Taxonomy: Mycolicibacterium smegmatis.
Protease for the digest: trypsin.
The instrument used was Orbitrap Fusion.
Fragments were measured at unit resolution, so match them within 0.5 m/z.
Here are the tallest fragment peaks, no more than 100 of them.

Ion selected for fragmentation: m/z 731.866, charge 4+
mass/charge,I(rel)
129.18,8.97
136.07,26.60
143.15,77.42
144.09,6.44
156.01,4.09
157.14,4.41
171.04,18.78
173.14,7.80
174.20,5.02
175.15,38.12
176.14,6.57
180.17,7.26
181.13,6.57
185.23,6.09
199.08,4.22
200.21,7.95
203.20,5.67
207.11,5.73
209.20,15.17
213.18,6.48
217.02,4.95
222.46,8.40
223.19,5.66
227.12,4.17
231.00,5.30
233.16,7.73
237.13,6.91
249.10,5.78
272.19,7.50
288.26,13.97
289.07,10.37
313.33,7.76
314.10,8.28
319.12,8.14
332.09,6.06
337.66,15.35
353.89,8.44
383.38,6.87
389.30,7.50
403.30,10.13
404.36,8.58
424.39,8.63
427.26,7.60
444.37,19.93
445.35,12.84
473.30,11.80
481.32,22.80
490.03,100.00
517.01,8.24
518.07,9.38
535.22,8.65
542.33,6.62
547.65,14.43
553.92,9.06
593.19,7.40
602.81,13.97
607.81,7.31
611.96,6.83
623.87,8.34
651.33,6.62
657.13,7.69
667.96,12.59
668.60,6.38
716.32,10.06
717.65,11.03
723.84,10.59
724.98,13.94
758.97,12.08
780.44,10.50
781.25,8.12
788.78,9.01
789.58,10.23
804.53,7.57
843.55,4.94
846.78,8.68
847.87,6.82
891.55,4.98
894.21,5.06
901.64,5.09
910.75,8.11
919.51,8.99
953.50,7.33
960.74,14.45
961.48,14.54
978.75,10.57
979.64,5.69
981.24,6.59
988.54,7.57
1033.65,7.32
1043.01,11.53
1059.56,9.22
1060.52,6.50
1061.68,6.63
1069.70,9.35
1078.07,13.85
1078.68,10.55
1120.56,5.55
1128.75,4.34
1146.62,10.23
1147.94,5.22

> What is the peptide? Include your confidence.
GLM[+15.9949]TTIHAYTQDQNLQDGPHKDLRR
Assignment confidence: 0.99
Alternatives: none

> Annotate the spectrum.
- immonium Y, 136.07
- a2, 143.15
- b2, 171.04
- y1, 175.15
- y3, 444.37
- y8^2+, 490.03
- y4-NH3, 542.33
- y11^2+, 667.96
- y12^2+, 724.98
- y14^2+, 846.78
- y15^2+, 910.75
- y16^2+ or y8-NH3, 961.48
- y8, 978.75
- y8 M+1, 979.64
- y18^2+, 1078.07
- y19^2+, 1146.62

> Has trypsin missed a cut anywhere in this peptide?
n = 2; after K21 and R24.

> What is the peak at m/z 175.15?
The peak at m/z 175.15 comes from y1, that is, the last residue (R), charge 1+.

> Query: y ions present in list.
y1, y3, y8, y11, y12, y14, y15, y18 and y19.

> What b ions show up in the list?
b2.